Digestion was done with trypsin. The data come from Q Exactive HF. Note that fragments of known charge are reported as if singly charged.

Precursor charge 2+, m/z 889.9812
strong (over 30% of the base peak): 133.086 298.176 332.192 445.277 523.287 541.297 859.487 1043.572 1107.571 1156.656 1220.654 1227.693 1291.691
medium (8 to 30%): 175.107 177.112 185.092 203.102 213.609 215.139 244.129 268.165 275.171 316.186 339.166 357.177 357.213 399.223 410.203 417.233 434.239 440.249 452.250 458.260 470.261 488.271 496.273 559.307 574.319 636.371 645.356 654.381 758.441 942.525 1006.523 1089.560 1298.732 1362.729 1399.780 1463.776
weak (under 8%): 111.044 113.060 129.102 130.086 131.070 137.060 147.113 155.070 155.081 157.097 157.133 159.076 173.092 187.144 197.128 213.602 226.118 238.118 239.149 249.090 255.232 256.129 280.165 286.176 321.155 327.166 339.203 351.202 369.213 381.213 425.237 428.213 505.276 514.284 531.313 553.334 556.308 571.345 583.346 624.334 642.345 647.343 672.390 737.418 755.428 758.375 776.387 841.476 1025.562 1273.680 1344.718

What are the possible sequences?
{"TTLTAAITM[Oxidation]TLAELGGAK": "99%"}

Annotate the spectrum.
1107.571 y11 | 1043.572 y11-CH4SO | 1220.654 y12 | 1291.691 y13 | 298.176 b3-H2O | 541.297 b6-H2O | 1227.693 y13-CH4SO | 1156.656 y12-CH4SO | 445.277 y5 | 859.487 y9 | 332.192 y4 | 185.092 b2-H2O | 645.356 y7 | 1362.729 y14 | 574.319 y6 | 203.102 b2 | 559.307 b6 | 1006.523 y10 | 399.223 b4-H2O | 470.261 b5-H2O | 215.139 internal-TL | 1298.732 y14-CH4SO | 942.525 y10-CH4SO | 758.441 y8 | 357.213 internal-LTAA | 1463.776 y15 | 417.233 b4 | 244.129 internal-TAA | 316.186 b3 | 654.381 b7-H2O | 175.107 a2 | 1399.780 y15-CH4SO | 488.271 b5 | 275.171 y3 | 357.177 internal-ELGG | 268.165 internal-LTA-H2O | 1089.560 y11-H2O | 197.128 internal-TL-H2O | 173.092 internal-TA | 130.086 y1-NH3 | 147.113 y1 | 187.144 internal-TL-CO | 286.176 internal-LTA | 672.390 b7 | 531.313 a6 | 129.102 y1-H2O | 755.428 b8-H2O | 556.308 y6-H2O | 249.090 internal-TM[Oxidation] | 841.476 y9-H2O | 1344.718 y14-H2O | 226.118 internal-TAA-H2O | 155.081 internal-TA-H2O | 1273.680 y13-H2O

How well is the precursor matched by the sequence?
Theory gives m/z 889.9821; the error is then -1.0 ppm.

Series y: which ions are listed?
y1, y3, y4, y5, y6, y7, y8, y9, y10, y11, y12, y13, y14 and y15.

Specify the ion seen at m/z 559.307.
m/z 559.307 = b6; the first 6 residues (TTLTAA), charge 1+.

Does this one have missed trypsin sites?
None were missed.